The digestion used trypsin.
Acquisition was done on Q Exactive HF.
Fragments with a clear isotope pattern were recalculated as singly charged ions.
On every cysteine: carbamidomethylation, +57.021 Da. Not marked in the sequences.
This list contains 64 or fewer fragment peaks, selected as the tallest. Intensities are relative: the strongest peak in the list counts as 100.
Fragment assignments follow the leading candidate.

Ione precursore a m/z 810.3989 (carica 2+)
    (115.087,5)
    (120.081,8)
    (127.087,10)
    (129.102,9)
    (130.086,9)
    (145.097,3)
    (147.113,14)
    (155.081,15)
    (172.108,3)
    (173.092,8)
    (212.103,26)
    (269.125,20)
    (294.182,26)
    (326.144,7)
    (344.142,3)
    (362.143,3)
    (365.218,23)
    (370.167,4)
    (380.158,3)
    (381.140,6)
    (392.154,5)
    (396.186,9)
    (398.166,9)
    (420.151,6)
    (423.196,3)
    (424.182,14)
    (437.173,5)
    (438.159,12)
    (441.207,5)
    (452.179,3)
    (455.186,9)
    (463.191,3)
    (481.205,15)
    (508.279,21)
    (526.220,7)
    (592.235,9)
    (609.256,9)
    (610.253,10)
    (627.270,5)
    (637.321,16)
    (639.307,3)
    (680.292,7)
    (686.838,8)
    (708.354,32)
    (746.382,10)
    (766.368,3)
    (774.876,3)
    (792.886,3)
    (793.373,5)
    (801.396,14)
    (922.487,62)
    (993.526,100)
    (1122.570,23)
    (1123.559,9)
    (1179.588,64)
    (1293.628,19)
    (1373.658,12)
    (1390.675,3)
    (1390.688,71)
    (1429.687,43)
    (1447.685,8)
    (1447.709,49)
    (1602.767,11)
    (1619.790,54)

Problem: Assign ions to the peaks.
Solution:
147.113 y1
294.182 y2
365.218 y3
508.279 y4
637.321 y5
708.354 y6
922.487 y8
993.526 y9
1122.570 y10
1179.588 y11
1293.628 y12
1390.688 y13
1447.709 y14
774.876 y15++
173.092 b2
441.207 b5
627.270 b7
129.102 y1-H2O
130.086 y1-NH3
1373.658 y13-NH3
686.838 y13-H2O++
1429.687 y14-H2O
766.368 y15-NH3++
155.081 b2-H2O
212.103 b3-H2O
423.196 b5-H2O
424.182 b5-NH3
481.205 b6-NH3
609.256 b7-H2O
610.253 b7-NH3
680.292 b8-H2O
793.373 b9-H2O
145.097 a2
801.396 prec-H2O++
1619.790 prec
269.125 int(GPN)
326.144 int(GPNG)
344.142 int(AEE(me))
398.166 int(PNGE)
120.081 imm F

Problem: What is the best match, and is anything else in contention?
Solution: ATGPNGEALTAEE(me)AFK (90%)

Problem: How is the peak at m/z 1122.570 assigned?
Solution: The annotation at m/z 1122.570 is y10, which stands for the last 10 residues (EALTAEEAFK), charge 1+.

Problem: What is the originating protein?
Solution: Phenylalanine ammonia-lyase 1 (PAL1, P35510), residues 233 to 248.

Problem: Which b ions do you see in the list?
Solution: b2, b5 and b7.